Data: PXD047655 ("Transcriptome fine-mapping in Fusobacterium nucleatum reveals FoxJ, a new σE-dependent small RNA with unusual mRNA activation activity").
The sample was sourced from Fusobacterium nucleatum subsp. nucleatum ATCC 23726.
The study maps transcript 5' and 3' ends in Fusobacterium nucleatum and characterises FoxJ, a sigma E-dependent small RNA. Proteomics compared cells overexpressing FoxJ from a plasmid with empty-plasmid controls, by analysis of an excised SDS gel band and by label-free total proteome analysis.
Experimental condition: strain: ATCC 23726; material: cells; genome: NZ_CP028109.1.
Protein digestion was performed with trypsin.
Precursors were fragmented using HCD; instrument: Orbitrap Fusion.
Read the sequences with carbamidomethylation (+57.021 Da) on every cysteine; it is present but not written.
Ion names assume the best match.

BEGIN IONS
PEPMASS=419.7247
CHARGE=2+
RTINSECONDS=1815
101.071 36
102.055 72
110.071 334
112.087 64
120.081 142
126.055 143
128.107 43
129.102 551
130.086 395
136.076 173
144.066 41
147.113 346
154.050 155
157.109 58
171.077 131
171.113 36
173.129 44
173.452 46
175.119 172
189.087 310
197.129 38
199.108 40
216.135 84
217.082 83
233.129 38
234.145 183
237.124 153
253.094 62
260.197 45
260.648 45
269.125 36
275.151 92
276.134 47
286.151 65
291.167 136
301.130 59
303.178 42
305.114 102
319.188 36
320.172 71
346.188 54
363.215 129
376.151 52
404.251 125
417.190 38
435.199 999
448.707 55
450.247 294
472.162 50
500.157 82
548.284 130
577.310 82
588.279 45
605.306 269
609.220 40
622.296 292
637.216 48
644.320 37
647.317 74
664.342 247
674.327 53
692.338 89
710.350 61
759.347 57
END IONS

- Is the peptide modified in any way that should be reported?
  No modifications to list.

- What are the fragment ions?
  147.11 [y1 +K], 234.15 [y2 +S], 291.17 [y3 +G], 404.25 [y4 +I], 320.17 [b2 +RY], 435.20 [b3 +D], 548.28 [b4 +I], 605.31 [b5 +G], 692.34 [b6 +S], 129.10 [y1-18], 130.09 [y1-17], 216.14 [y2-18], 417.19 [b3-18], 588.28 [b5-17], 674.33 [b6-18], 577.31 [a5], 664.34 [a6], 171.11 [internal-IG], 112.09 [R-17 immonium], 136.08 [Y immonium]

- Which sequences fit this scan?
  1) RYDIGSK: 99%

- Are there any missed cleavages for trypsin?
  1 (after R1).